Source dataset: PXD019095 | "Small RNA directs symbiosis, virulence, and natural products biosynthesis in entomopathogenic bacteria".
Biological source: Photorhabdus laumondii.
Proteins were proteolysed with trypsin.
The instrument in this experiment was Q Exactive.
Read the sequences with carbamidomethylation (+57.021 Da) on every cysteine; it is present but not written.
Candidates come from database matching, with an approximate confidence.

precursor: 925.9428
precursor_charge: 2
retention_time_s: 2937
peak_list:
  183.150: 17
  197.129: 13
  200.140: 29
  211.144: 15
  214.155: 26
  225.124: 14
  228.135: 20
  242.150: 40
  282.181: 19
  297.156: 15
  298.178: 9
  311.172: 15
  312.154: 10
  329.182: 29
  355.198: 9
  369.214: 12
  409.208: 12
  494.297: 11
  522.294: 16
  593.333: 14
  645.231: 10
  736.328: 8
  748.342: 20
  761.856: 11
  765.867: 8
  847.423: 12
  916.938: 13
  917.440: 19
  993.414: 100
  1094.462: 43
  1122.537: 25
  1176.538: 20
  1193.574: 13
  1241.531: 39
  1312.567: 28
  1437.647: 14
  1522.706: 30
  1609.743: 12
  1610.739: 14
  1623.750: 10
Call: QLSPLAFTPCGSQDMAK, 90%
Molecular formula: C79H127N21O26S2; Monoisotopic mass: 1849.8703 Da; Explained intensity: 76%; Cleavages seen: 7 of 16; Protein: Recombination-associated protein RdgC (rdgC, Q7N0G0); Position in protein: 26-42; Species: Photorhabdus laumondii; Neutral mass: 1849.871 Da
What each peak is:
* 183.150 = int. PL-28
* 200.140 = y2-18
* 211.144 = int. PL
* 214.155 = a2
* 225.124 = b2-17
* 242.150 = b2
* 282.181 = int. PLA
* 298.178 = int. LSP
* 311.172 = b3-18
* 312.154 = b3-17
* 329.182 = b3
* 369.214 = int. SPLA
* 409.208 = b4-17
* 522.294 = b5-17
* 593.333 = b6-17
* 645.231 = int. PCGSQD
* 736.328 = y7
* 761.856 = y14^2
* 916.938 = p-18^2
* 917.440 = p-18^2 M+1
* 993.414 = y9
* 1094.462 = y10
* 1241.531 = y11
* 1312.567 = y12
* 1522.706 = y14
* 1609.743 = y15
* 1610.739 = y15 M+1